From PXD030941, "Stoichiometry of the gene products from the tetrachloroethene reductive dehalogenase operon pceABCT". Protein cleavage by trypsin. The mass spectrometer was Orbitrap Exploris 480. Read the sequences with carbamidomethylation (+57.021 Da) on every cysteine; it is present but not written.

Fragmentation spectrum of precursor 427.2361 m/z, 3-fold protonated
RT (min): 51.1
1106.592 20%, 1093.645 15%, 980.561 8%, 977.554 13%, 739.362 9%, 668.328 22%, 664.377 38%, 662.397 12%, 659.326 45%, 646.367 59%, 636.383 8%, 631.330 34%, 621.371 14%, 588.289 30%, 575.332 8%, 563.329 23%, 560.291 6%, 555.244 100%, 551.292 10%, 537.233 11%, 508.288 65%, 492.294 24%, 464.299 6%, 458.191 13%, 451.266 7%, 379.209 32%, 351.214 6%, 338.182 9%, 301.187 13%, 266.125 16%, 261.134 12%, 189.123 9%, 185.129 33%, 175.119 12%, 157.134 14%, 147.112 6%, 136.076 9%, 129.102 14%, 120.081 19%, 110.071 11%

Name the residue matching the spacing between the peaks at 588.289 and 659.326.
They sit 71.037 apart, and that matches alanine (A) (residue mass 71.037).

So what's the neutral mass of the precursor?
1278.686 Da, obtained as 3 × (m/z − 1.00728).

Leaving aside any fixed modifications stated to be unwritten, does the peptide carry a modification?
No, there is none to report.

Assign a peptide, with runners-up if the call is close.
RGPYGGALGIYR
Confidence in the match: very high

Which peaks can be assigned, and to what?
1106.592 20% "unassigned", 1093.645 15% "unassigned", 980.561 8% "unassigned", 977.554 13% "unassigned", 739.362 9% "unassigned", 668.328 22% "unassigned", 664.377 38% "unassigned", 662.397 12% "unassigned", 659.326 45% "b7", 646.367 59% "unassigned", 636.383 8% "unassigned", 631.330 34% "a7", 621.371 14% "y5", 588.289 30% "b6", 575.332 8% "unassigned", 563.329 23% "unassigned", 560.291 6% "a6", 555.244 100% "unassigned", 551.292 10% "unassigned", 537.233 11% "unassigned", 508.288 65% "y4", 492.294 24% "unassigned", 464.299 6% "unassigned", 458.191 13% "unassigned", 451.266 7% "y3", 379.209 32% "unassigned", 351.214 6% "unassigned", 338.182 9% "y2", 301.187 13% "unassigned", 266.125 16% "unassigned", 261.134 12% "unassigned", 189.123 9% "unassigned", 185.129 33% "unassigned", 175.119 12% "y1", 157.134 14% "unassigned", 147.112 6% "unassigned", 136.076 9% "Imm-Y", 129.102 14% "unassigned", 120.081 19% "unassigned", 110.071 11% "unassigned"

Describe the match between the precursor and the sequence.
The computed m/z is 427.2350; the error is therefore +2.5 ppm.

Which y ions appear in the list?
y1, y2, y3, y4 and y5.